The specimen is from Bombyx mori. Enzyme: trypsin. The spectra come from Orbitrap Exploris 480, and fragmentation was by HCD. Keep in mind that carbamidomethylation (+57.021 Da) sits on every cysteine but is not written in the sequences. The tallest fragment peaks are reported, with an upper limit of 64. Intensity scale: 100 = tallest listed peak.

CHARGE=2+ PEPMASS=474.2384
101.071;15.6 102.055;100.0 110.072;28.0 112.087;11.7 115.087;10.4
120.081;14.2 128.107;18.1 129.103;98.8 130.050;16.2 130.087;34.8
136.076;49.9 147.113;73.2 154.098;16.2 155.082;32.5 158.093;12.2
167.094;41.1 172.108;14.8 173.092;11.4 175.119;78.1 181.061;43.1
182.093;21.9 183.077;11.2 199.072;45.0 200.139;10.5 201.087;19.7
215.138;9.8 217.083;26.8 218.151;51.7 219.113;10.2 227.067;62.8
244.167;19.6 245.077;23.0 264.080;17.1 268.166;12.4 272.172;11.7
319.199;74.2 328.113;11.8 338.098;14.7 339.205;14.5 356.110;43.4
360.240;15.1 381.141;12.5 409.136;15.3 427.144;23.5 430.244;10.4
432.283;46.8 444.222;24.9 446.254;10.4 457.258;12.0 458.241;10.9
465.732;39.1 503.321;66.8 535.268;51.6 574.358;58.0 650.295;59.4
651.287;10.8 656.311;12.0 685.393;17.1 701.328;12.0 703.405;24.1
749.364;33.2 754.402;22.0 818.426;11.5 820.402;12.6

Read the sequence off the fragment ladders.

The precursor sits at m/z 474.2384 with charge 2+, so the neutral mass is 946.462 Da.

y series | from C-terminus | start H2O + H+ (19.018):
y1 147.113: +128.095 = K
y2 218.151: +71.038 = A
y3 319.199: +101.048 = T
y4 432.283: +113.084 = L/I
y5 503.321: +71.038 = A
y6 574.358: +71.037 = A
y7 703.405: +129.047 = E
y8 818.426: +115.021 = D
Beyond the last y ion, up to the whole peptide (MH+): 129.04 = E

matched_peptide = EDEAALTAK; calculated_mass = 946.461 Da. The ladders do not distinguish L from I.

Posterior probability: 0.99
Annotation:
y1: 147.113
y2: 218.151
y3: 319.199
y4: 432.283
y5: 503.321
y6: 574.358
y7: 703.405
y8: 818.426
b2: 245.077
y1-H2O: 129.103
y1-NH3: 130.087
y2-H2O: 200.139
y7-H2O: 685.393
b2-H2O: 227.067
b3-H2O: 356.110
b4-H2O: 427.144
a1: 102.055
a2: 217.083
internal TA-H2O: 155.082
internal TA: 173.092
internal EA-H2O: 183.077
internal EA: 201.087
internal LT: 215.138